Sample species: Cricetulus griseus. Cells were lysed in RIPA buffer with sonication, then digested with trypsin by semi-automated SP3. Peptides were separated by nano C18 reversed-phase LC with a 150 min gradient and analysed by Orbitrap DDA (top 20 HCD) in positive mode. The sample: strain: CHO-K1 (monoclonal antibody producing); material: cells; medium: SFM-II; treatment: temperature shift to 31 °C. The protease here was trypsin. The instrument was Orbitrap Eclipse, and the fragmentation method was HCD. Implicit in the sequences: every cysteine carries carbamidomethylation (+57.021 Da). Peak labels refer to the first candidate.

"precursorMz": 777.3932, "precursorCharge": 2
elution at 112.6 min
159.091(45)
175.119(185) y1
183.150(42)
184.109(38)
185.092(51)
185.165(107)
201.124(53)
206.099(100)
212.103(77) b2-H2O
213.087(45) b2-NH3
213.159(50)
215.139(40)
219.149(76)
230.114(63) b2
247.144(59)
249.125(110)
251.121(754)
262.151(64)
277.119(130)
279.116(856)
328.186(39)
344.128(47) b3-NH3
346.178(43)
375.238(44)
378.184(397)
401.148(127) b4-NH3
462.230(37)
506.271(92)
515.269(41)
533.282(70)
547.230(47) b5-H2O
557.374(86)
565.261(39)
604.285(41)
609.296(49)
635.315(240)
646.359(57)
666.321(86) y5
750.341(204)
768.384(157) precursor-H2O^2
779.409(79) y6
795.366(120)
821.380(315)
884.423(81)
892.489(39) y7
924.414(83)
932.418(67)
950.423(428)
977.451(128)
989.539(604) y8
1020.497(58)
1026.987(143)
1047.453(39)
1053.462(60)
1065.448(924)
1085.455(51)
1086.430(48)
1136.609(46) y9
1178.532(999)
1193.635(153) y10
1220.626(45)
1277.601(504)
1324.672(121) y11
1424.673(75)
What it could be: {"QTMGFPLLTFQDR": 0.99}
Mods: none; Formula: C70H108N18O20S; Precursor error: +0.7 ppm; Bond coverage: 8 of 12; Stretches of unproven order: Q1-T2, T9-D12
Looks chimeric with: MFVLDEADEMLSR (2+), giving y2 262.151, b2 279.116, y3 375.238, b3 378.184, y5 635.315, y6 750.341, y7 821.380, y8 950.423, y9 1065.448, y10 1178.532, y11 1277.601, y12 1424.673